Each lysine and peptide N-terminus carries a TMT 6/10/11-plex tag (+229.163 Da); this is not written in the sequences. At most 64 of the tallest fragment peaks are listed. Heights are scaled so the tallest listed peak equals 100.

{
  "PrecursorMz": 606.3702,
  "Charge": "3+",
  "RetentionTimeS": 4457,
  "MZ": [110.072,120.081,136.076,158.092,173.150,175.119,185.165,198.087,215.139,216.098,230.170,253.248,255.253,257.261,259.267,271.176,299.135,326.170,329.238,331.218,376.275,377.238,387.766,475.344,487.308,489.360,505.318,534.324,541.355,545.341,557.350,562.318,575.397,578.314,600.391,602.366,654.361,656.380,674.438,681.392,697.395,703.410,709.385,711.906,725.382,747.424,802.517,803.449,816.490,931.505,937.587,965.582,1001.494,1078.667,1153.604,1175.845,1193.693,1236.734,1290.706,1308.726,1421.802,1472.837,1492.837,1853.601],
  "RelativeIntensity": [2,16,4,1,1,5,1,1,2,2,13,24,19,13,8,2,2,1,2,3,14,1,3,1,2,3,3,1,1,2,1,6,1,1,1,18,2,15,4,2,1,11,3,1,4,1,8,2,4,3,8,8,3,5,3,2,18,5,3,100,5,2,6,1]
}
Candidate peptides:
#1 TPLDFQLVGQIK | 99%
Molecular formula: C79[13C]8H143N17[15N]2O22
Theoretical neutral mass: 1816.0864 Da
Precursor mass error: +1.3 ppm
Bond coverage: 8 of 11
Source protein: PH domain-containing protein (KIW84_025116, A0A9D4YHF3)
Taxon: Pisum sativum
Neutral mass: 1816.089 Da
Residues whose order the peaks leave open: P2-L3, L7-V8, G9-Q10
Fragment ions: imm(F) = 120.081, whole tag = 230.170, b1 = 331.218, y1 = 376.275, y2 = 489.360, b3 = 541.355, y3-NH3 = 600.391, b4 = 656.380, y4 = 674.438, b5 = 803.449, b6 = 931.505
Probably mixed in: KSQYLDDIAILTGGTVIR (4+, m/z 606.11): y1 = 175.119, y5 = 545.341, y6 = 602.366, y7 = 703.410, b3 = 802.517, y8 = 816.490, b4 = 965.582, b5 = 1078.667, b6 = 1193.693, b7 = 1308.726, b8 = 1421.802, b9 = 1492.837

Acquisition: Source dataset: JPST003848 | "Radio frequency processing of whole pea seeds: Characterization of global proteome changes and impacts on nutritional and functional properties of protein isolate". Sample from Lathyrus oleraceus subsp. oleraceus. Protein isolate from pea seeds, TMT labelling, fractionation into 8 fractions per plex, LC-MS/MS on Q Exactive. Experimental condition: material: seed protein isolate. The digesting enzyme was trypsin. Acquisition was done on Q Exactive.